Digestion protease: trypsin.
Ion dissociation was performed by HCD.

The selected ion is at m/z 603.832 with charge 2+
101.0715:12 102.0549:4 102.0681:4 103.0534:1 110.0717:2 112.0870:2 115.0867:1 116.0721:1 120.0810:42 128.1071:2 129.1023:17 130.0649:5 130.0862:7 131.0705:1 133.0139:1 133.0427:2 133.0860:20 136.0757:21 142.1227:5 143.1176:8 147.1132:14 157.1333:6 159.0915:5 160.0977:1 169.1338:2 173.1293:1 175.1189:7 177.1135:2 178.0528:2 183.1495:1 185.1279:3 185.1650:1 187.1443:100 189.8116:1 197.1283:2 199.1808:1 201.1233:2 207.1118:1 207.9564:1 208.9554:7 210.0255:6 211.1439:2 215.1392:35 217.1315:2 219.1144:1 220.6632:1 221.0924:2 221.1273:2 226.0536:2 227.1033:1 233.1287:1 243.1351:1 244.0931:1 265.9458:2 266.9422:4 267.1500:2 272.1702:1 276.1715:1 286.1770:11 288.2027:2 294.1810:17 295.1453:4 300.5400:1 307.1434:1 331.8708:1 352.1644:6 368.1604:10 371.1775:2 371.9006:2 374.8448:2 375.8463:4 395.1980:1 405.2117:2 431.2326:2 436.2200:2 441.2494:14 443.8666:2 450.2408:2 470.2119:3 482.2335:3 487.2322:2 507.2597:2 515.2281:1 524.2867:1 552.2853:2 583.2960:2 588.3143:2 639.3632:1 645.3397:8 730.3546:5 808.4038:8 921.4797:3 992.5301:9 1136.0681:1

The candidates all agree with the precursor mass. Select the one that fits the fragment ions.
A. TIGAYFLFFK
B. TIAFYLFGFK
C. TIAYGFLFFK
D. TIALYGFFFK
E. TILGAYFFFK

Best fit: D

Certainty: secure, 99%
Peak annotations:
187.1443 → a2
120.0810 → F immonium
215.1392 → b2
136.0757 → Y immonium
129.1023 → y1-H2O
294.1810 → y2
441.2494 → y3
147.1132 → y1
286.1770 → b3
368.1604 → internal YGF
992.5301 → y8
808.4038 → y6
645.3397 → y5
130.0862 → y1-NH3
157.1333 → internal IA-CO
352.1644 → internal GFF
295.1453 → internal FF
185.1279 → internal IA
921.4797 → y7
221.0924 → internal YG
267.1500 → internal FF-CO
197.1283 → b2-H2O
405.2117 → internal ALYG
588.3143 → y4
515.2281 → internal YGFF
276.1715 → y2-H2O